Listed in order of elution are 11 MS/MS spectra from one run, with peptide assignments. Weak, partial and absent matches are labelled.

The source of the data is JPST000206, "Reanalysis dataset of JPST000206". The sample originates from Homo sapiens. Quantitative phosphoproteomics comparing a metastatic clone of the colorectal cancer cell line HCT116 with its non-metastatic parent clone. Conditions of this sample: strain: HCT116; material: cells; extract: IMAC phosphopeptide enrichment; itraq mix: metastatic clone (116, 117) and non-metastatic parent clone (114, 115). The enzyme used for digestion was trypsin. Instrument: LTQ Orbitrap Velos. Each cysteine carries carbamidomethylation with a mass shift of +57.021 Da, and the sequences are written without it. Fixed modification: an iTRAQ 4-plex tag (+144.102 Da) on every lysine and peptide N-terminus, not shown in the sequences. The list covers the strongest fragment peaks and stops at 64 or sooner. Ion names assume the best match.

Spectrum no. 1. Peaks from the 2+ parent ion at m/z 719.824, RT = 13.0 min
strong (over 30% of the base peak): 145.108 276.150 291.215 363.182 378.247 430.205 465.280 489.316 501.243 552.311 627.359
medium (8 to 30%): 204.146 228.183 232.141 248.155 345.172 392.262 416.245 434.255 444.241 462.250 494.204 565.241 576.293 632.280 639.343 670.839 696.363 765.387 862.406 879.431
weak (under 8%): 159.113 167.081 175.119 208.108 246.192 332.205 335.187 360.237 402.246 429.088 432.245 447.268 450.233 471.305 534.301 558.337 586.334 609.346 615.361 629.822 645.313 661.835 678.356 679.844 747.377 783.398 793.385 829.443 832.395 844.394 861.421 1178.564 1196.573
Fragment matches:
  291.215 y1+ +K
  378.247 y2+ +S
  465.280 y3+ +S
  552.311 y4+ +S
  639.343 y5+ +S
  696.363 y6+ +G
  276.150 b1+ +M
  363.182 b2+ +S
  462.250 b3+ +V
  576.293 b4+ +N
  360.237 y2-H2O+
  447.268 y3-H2O+
  534.301 y4-H2O+
  678.356 y6-H2O+
  765.387 y7-H3PO4+
  879.431 y8-H3PO4+
  345.172 b2-H2O+
  444.241 b3-H2O+
  645.313 b5-H3PO4+
  248.155 a1+
  335.187 a2+
  434.255 a3+
  670.839 prec-H3PO4++
  145.108 tag ion
Best candidate: MSVNS[Phospho]GSSSSK
Conf.: 90%
Modifications: phosphorylation on S5

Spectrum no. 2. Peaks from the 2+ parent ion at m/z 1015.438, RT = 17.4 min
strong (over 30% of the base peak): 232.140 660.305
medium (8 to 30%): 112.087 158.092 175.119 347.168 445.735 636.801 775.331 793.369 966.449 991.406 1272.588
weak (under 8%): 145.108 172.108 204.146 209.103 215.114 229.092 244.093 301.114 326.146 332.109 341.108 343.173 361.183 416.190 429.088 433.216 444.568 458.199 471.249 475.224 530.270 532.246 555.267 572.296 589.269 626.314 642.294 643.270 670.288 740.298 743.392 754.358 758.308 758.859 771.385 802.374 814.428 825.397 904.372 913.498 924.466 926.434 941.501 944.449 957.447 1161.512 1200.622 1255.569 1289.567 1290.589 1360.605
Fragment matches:
  175.119 y1+ +R
  361.183 y3+ +EG
  475.224 y4+ +N
  532.246 y5+ +G
  589.269 y6+ +G
  660.305 y7+ +A
  775.331 y8+ +D
  904.372 y9+ +E
  991.406 y10+ +S
  1161.512 y12+ +AV
  1289.567 y13+ +Q
  1360.605 y14+ +A
  758.859 y15++ +R
  232.140 b1+ +S
  347.168 b2+ +D
  158.092 y1-NH3+
  215.114 y2-NH3+
  343.173 y3-H2O+
  458.199 y4-NH3+
  642.294 y7-H2O+
  758.308 y8-NH3+
  793.369 y16-H3PO4++
  416.190 b3-H3PO4+
  572.296 b4-H3PO4+
  771.385 b6-H3PO4+
  1272.588 b11-H3PO4+
  636.801 b11-H3PO4++
  204.146 a1+
  966.449 prec-H3PO4++
  229.092 int(GGN)
  244.093 int(NE)
  301.114 int(GNE)
  332.109 int(SED)
  112.087 imm. R-NH3
  145.108 tag ion
Best candidate: SDS[Phospho]RAQAVSEDAGGNEGR
Conf.: 95%
Modifications: phosphorylation on S3

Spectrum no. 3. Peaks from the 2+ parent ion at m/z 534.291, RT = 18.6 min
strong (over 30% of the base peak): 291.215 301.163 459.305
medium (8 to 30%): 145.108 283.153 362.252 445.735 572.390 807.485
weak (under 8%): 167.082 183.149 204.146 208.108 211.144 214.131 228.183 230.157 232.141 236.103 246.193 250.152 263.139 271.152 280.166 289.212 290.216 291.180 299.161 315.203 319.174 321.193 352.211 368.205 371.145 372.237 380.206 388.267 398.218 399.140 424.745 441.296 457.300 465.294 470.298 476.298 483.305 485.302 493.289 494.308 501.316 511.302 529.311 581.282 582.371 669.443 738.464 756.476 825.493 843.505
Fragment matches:
  291.215 y1+ +K
  362.252 y2+ +A
  459.305 y3+ +P
  572.390 y4+ +L
  669.443 y5+ +P
  232.141 b1+ +S
  399.140 b2+ +S[Phospho]
  441.296 y3-H2O+
  738.464 y6-H3PO4+
  301.163 b2-H3PO4+
  398.218 b3-H3PO4+
  511.302 b4-H3PO4+
  204.146 a1+
  371.145 a2+
  485.302 prec-H3PO4++
  183.149 int(PL-CO)
  211.144 int(PL)
  145.108 tag ion
Best candidate: SS[Phospho]PLPAK
Conf.: 90%
Lower-ranked matches: S[Phospho]SPLPAK (10%)
Modifications: phosphorylation on S2

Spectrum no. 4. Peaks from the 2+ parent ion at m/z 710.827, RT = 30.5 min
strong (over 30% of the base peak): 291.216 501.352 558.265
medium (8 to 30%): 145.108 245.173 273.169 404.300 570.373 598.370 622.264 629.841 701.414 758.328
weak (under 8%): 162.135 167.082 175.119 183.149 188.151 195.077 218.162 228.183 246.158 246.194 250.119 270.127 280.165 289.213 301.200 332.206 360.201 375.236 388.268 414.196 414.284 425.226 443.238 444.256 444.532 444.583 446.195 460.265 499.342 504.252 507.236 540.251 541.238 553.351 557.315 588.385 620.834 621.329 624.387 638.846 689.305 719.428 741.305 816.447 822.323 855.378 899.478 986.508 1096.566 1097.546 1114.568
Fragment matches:
  291.216 y1+ +K
  404.300 y2+ +I
  501.352 y3+ +P
  273.169 b1+ +Q
  360.201 b2+ +S
  507.236 b3+ +M[Oxidation]
  622.264 b4+ +D
  570.373 y4-H3PO4+
  701.414 y5-H3PO4+
  816.447 y6-H3PO4+
  443.238 b3-CH4SO+
  558.265 b4-CH4SO+
  689.305 b5-CH4SO+
  822.323 b6-H3PO4+
  245.173 a1+
  332.206 a2+
Best candidate: QSM[Oxidation]DMS[Phospho]PIK
Conf.: 99%
Modifications: oxidation on M3 and phosphorylation on S6

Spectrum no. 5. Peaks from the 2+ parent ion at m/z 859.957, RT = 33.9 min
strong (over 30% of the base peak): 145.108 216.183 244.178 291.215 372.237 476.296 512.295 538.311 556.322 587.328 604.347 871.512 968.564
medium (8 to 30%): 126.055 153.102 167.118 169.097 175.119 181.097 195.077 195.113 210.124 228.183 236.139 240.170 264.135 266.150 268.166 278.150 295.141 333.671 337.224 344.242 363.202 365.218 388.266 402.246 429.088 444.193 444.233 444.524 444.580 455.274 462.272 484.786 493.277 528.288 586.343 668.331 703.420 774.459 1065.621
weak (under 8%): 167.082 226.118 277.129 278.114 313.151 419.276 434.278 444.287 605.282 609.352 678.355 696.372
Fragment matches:
  291.215 y1+ +K
  419.276 y2+ +Q
  476.296 y3+ +G
  703.420 y5+ +VQ
  774.459 y6+ +A
  871.512 y7+ +P
  968.564 y8+ +P
  484.786 y8++
  1065.621 y9+ +P
  244.178 b1+ +V
  372.237 b2+ +Q
  402.246 y2-NH3+
  586.343 y4-H2O+
  587.328 y4-NH3+
  455.274 b3-H2O+
  556.322 b4-H3PO4+
  216.183 a1+
  344.242 a2+
  167.118 int(PP-CO)
  169.097 int(PA)
  195.113 int(PP)
  266.150 int(PPA)
  268.166 int(PAV)
  363.202 int(PPPA)
  365.218 int(PPAV)
  462.272 int(PPPAV)
  493.277 int(PPAVQ)
  145.108 tag ion
Best candidate: VQTT[Phospho]PPPAVQGQK
Conf.: 65%
Lower-ranked matches: VQT[Phospho]TPPPAVQGQK (35%)

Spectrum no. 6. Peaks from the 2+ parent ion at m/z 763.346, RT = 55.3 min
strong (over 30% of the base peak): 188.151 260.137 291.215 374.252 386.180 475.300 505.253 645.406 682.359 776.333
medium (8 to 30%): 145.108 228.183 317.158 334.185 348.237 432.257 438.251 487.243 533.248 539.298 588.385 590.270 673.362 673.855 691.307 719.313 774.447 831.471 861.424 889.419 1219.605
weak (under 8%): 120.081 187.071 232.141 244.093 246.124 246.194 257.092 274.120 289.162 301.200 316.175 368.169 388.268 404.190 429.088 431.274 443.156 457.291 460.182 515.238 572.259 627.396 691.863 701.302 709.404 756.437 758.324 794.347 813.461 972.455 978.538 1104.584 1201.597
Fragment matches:
  291.215 y1+ +K
  438.251 y2+ +M[Oxidation]
  539.298 y3+ +T
  709.404 y5+ +GL
  260.137 b1+ +D
  317.158 b2+ +G
  374.252 y2-CH4SO+
  475.300 y3-CH4SO+
  588.385 y4-CH4SO+
  645.406 y5-CH4SO+
  774.447 y6-CH4SO+
  831.471 y7-CH4SO+
  978.538 y8-CH4SO+
  386.180 b3-H3PO4+
  533.248 b4-H3PO4+
  590.270 b5-H3PO4+
  719.313 b6-H3PO4+
  776.333 b7-H3PO4+
  889.419 b8-H3PO4+
  232.141 a1+
  289.162 a2+
  244.093 int(GEG)
  120.081 imm. F
  145.108 tag ion
Best candidate: DGS[Phospho]FGEGLTM[Oxidation]K
Conf.: 99%
Modifications: phosphorylation on S3 and oxidation on M10

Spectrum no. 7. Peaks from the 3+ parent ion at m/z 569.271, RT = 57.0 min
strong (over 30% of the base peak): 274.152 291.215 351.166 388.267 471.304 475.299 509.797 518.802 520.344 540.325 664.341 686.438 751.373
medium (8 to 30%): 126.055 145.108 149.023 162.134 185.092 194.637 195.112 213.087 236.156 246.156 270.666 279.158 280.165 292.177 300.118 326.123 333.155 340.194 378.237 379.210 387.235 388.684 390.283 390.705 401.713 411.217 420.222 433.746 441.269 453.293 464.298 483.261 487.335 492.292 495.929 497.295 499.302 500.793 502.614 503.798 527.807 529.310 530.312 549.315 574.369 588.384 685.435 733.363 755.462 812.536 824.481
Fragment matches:
  291.215 y1+ +K
  388.267 y2+ +P
  194.637 y2++
  292.177 b1+ +F
  379.210 b2+ +S
  492.292 b3+ +I
  549.315 b4+ +G
  664.341 b5+ +D
  751.373 b6+ +S
  471.304 y3-H3PO4+
  236.156 y3-H3PO4++
  733.363 b6-H2O+
  464.298 a3+
  300.118 int(DSP)
  145.108 tag ion
Best candidate: FSIGDSPDSST[Phospho]PK
Conf.: 95%
Modifications: phosphorylation on T11

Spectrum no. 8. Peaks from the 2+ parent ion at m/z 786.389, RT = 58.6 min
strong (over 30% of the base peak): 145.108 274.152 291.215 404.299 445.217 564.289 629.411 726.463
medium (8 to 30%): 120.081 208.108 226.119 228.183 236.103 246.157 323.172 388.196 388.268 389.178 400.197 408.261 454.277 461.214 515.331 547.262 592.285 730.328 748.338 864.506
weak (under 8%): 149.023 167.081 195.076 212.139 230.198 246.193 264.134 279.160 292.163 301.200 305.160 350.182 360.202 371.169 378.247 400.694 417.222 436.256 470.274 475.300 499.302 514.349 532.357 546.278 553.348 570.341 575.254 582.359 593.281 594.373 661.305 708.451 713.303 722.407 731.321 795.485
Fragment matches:
  291.215 y1+ +K
  404.299 y2+ +I
  532.357 y3+ +Q
  629.411 y4+ +P
  726.463 y5+ +P
  564.289 y8++ +FSS[Phospho]
  274.152 b1+ +E
  388.196 b2+ +N
  445.217 b3+ +G
  592.285 b4+ +F
  514.349 y3-H2O+
  515.331 y3-NH3+
  795.485 y6-H3PO4+
  371.169 b2-NH3+
  575.254 b4-NH3+
  661.305 b5-H2O+
  748.338 b6-H3PO4+
  246.157 a1+
  360.202 a2+
  417.222 a3+
  226.119 int(PQ)
  323.172 int(PPQ)
  436.256 int(PPQI)
  120.081 imm. F
  145.108 tag ion
Best candidate: ENGFSS[Phospho]PPQIK
Conf.: 85%
Lower-ranked matches: ENGFS[Phospho]SPPQIK (15%)
Modifications: phosphorylation on S6

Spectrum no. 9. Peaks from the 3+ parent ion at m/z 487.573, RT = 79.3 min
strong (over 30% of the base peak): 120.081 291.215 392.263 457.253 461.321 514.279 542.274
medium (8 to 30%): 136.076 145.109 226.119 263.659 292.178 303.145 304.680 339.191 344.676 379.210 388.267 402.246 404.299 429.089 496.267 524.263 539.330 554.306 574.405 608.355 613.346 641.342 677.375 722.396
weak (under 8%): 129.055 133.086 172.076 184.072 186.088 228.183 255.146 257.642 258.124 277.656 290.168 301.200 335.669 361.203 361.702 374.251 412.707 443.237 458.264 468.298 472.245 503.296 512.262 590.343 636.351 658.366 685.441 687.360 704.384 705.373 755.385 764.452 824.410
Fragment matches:
  291.215 y1+ +K
  392.263 y2+ +T
  539.330 y3+ +F
  292.178 b1+ +F
  379.210 b2+ +S
  542.274 b3+ +Y
  641.342 b4+ +V
  755.385 b5+ +N
  374.251 y2-H2O+
  608.355 y4-H3PO4+
  304.680 y4-H3PO4++
  722.396 y5-H3PO4+
  361.702 y5-H3PO4++
  361.203 b2-H2O+
  524.263 b3-H2O+
  824.410 b6-H3PO4+
  514.279 a3+
  613.346 a4+
  120.081 imm. F
  136.076 imm. Y
  145.109 tag ion
Best candidate: FSYVNS[Phospho]FTK
Conf.: 99%
Modifications: phosphorylation on S6

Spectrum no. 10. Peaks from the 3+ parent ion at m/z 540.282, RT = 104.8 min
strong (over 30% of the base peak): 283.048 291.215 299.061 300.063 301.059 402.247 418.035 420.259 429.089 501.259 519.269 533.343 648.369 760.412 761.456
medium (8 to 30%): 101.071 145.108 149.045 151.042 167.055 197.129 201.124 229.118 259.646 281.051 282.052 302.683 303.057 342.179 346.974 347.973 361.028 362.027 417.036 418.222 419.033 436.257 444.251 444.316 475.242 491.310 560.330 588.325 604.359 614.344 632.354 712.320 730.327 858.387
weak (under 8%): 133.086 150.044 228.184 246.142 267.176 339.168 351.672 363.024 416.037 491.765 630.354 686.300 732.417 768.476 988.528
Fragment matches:
  291.215 y1+ +K
  420.259 y2+ +E
  533.343 y3+ +L
  267.176 y3++
  648.369 y4+ +D
  761.456 y5+ +L
  730.327 b5+
  858.387 b6+ +Q
  402.247 y2-H2O+
  630.354 y4-H2O+
  436.257 y6-H2O++
  418.222 b3-H3PO4+
  519.269 b4-H3PO4+
  632.354 b5-H3PO4+
  712.320 b5-H2O+
  760.412 b6-H3PO4+
  988.528 b8-H3PO4+
  201.124 int(LD-CO)
  229.118 int(LD)
  101.071 imm. Q
  145.108 tag ion
Best candidate: FGS[Phospho]TLQLDLEK
Conf.: 95%
Lower-ranked matches: FGST[Phospho]LQLDLEK (5%)
Modifications: phosphorylation on S3

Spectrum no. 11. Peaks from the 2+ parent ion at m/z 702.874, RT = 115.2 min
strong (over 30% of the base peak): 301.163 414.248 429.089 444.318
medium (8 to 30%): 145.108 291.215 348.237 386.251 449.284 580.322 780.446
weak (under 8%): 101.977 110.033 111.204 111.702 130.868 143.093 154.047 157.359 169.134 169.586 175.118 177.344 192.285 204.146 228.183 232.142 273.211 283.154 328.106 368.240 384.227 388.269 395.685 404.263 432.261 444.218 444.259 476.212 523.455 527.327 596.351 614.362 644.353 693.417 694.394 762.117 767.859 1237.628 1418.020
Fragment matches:
  291.215 y1+ +K
  348.237 y2+ +G
  449.284 y3+ +T
  580.322 y4+ +M
  780.446 y6+ +SL
  232.142 b1+ +S
  432.261 y3-NH3+
  301.163 b2-H3PO4+
  414.248 b3-H3PO4+
  527.327 b4-H3PO4+
  614.362 b5-H3PO4+
  204.146 a1+
  145.108 tag ion
Best candidate: SS[Phospho]LLSLMTGK
Conf.: 98%
Modifications: phosphorylation on S2